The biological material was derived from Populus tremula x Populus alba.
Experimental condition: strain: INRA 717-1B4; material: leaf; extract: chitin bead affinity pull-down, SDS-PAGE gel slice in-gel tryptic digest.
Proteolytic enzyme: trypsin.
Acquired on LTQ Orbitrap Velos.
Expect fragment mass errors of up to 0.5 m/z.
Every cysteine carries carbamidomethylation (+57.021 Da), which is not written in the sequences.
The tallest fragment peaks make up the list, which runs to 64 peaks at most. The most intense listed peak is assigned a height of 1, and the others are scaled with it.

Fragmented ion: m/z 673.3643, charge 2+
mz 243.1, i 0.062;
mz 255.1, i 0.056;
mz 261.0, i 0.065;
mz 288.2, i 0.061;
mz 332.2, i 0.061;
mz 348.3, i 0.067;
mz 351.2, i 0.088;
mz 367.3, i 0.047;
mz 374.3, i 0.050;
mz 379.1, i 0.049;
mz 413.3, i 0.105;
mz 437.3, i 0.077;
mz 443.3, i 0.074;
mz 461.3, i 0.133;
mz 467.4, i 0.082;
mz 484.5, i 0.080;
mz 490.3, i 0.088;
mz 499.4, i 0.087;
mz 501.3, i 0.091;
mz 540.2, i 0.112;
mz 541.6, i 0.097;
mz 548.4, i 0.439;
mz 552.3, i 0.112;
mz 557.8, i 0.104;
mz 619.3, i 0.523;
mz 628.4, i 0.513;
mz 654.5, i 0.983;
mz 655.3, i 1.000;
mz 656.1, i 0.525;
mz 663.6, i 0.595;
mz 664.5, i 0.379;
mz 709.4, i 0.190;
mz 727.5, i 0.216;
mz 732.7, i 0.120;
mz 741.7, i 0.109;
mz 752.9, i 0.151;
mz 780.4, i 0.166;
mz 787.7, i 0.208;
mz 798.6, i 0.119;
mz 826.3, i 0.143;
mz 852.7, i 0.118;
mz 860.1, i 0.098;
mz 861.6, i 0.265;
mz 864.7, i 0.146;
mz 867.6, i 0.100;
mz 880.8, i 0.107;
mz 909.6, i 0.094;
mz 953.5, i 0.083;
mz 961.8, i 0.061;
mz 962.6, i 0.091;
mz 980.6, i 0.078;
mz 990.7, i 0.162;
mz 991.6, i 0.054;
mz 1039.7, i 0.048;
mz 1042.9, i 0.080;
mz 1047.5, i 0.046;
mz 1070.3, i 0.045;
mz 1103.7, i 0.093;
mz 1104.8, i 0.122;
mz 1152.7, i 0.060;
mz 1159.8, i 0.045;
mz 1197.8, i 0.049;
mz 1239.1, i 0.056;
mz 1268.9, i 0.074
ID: ELLEELASLSNK
Certainty: 0.99
Lower-ranked matches: none close
Modified residues: none | Monoisotopic mass: 1344.7137 Da | Precursor error: +0.3 ppm | Share of listed intensity explained: 26% | Bond coverage: 8 of 11 | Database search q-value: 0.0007 | Observed mass: 1344.714 Da | Order taken from the database: E1-L2, S10-K12
Labelled peaks: 619.3 y(6)+; 548.4 y(5)+; 861.6 y(8)+; 727.5 b(6)+; 709.4 b(6)-H2O+; 990.7 y(9)+; 461.3 y(4)+; 732.7 y(7)+; 798.6 b(7)+; 867.6 b(8)-H2O+; 1103.7 y(10)+; 467.4 b(4)-H2O+; 980.6 b(9)-H2O+; 443.3 y(4)-H2O+; 348.3 y(3)+; 991.6 y(9)+ iso1